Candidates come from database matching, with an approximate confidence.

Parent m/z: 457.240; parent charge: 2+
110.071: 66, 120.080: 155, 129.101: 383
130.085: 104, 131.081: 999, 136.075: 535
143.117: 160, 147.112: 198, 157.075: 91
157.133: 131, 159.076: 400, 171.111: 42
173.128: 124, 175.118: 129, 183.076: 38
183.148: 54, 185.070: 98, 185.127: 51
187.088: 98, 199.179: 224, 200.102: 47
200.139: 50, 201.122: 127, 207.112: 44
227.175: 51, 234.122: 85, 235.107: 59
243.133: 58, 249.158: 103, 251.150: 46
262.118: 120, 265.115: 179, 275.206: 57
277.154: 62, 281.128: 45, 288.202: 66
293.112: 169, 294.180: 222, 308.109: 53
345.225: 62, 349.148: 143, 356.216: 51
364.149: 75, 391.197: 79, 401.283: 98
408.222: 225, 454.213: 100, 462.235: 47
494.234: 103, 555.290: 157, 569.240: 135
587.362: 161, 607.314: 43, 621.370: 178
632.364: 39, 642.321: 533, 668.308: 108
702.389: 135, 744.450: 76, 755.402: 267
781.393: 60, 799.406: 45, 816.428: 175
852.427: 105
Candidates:
1. SALSFNFK [near certain]
Modifications: none
Calculated mass: 912.4705 Da
Explained intensity: 45%
Bonds covered: 6 of 7
Observed mass: 912.465 Da
Order taken from the database: S1-A2
What each peak is:
110.071: 66 (unknown), 120.080: 155 (imm F), 129.101: 383 (y1-H2O)
130.085: 104 (y1-NH3), 131.081: 999 (a2), 136.075: 535 (unknown)
143.117: 160 (unknown), 147.112: 198 (y1), 157.075: 91 (unknown)
157.133: 131 (unknown), 159.076: 400 (b2), 171.111: 42 (unknown)
173.128: 124 (unknown), 175.118: 129 (unknown), 183.076: 38 (unknown)
183.148: 54 (unknown), 185.070: 98 (unknown), 185.127: 51 (unknown)
187.088: 98 (unknown), 199.179: 224 (unknown), 200.102: 47 (unknown)
200.139: 50 (unknown), 201.122: 127 (unknown), 207.112: 44 (unknown)
227.175: 51 (unknown), 234.122: 85 (unknown), 235.107: 59 (unknown)
243.133: 58 (unknown), 249.158: 103 (unknown), 251.150: 46 (unknown)
262.118: 120 (unknown), 265.115: 179 (unknown), 275.206: 57 (unknown)
277.154: 62 (y2-NH3), 281.128: 45 (unknown), 288.202: 66 (unknown)
293.112: 169 (unknown), 294.180: 222 (y2), 308.109: 53 (unknown)
345.225: 62 (unknown), 349.148: 143 (int SFN), 356.216: 51 (unknown)
364.149: 75 (unknown), 391.197: 79 (y3-NH3), 401.283: 98 (unknown)
408.222: 225 (y3), 454.213: 100 (unknown), 462.235: 47 (int LSFN)
494.234: 103 (unknown), 555.290: 157 (y4), 569.240: 135 (unknown)
587.362: 161 (unknown), 607.314: 43 (unknown), 621.370: 178 (unknown)
632.364: 39 (unknown), 642.321: 533 (y5), 668.308: 108 (unknown)
702.389: 135 (unknown), 744.450: 76 (unknown), 755.402: 267 (y6)
781.393: 60 (unknown), 799.406: 45 (unknown), 816.428: 175 (unknown)
852.427: 105 (unknown)

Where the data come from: Proteolysis: trypsin. Peptides were fragmented with HCD and the spectra were recorded on Orbitrap Exploris 480.